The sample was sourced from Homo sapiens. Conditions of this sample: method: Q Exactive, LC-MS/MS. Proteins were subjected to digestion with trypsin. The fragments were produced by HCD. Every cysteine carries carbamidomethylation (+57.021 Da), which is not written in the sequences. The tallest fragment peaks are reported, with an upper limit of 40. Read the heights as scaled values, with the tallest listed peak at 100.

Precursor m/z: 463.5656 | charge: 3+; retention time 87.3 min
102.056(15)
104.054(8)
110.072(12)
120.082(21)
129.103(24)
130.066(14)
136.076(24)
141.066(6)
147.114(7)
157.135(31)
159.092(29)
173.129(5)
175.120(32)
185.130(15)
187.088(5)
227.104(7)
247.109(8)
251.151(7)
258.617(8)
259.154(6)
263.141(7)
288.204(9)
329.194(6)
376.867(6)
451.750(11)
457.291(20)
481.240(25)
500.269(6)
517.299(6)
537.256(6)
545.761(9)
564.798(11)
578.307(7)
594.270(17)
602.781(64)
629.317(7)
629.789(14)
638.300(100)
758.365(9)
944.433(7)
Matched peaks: 175.120 -> y1+; 517.299 -> y3+; 259.154 -> y3++; 481.240 -> y6++; 545.761 -> y7++; 602.781 -> y8++; 638.300 -> y9++; 185.130 -> b2+; 500.269 -> y3-NH3+; 629.317 -> y4-NH3+; 758.365 -> y5-NH3+; 944.433 -> y6-NH3+; 594.270 -> y8-NH3++; 629.789 -> y9-NH3++; 157.135 -> a2+; 102.056 -> Imm-E; 159.092 -> Imm-W
Putative IDs:
1. IANEWEEWRR 0.99
Calculated mass: 1387.6633 Da; Intensity explained: 62%; Source protein: EVI5-like protein (EVI5L, Q96CN4); Observed mass: 1387.675 Da; Stretches of unproven order: W5-E7, W8-R9